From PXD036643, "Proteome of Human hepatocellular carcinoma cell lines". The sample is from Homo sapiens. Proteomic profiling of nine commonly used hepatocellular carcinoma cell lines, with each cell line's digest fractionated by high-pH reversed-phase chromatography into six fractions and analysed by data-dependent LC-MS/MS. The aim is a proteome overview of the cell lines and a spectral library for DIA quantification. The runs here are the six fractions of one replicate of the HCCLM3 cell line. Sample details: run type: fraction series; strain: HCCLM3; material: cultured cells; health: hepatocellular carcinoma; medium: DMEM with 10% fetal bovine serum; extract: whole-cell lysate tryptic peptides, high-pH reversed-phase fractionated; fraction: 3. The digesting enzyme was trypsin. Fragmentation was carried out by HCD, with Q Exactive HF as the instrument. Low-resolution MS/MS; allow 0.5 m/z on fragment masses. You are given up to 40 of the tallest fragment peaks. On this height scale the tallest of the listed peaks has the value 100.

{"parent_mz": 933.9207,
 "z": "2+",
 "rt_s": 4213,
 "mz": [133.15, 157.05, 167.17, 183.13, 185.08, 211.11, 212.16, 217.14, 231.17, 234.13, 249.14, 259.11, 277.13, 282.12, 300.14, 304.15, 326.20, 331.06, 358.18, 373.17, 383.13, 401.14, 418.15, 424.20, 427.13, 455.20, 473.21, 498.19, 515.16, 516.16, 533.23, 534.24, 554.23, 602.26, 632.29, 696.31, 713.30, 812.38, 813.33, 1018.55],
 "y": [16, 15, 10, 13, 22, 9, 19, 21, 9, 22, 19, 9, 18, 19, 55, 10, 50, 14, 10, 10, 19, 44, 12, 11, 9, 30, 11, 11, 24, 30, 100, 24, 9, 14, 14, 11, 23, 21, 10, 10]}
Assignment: EFFPLDESGNVVPSDTN, 0.90
Calculated mass: 1865.8319 Da
Precursor error: -2.7 ppm
Matched intensity: 40%
Cleavages seen: 6 of 16
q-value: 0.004
Neutral mass: 1865.827 Da
Residues the ladder does not order: E1-F2, P4-V11, P13-D15
Peak identities: 133.15 is y(1) | 217.14 is y(2)-NH3 | 234.13 is y(2) | 249.14 is a(2) | 259.11 is b(2)-H2O | 277.13 is b(2) | 418.15 is y(4)-H2O | 424.20 is b(3) | 516.16 is y(5)-NH3 | 533.23 is y(5) | 534.24 is y(5) 13C | 632.29 is y(6) | 713.30 is y(7)-H2O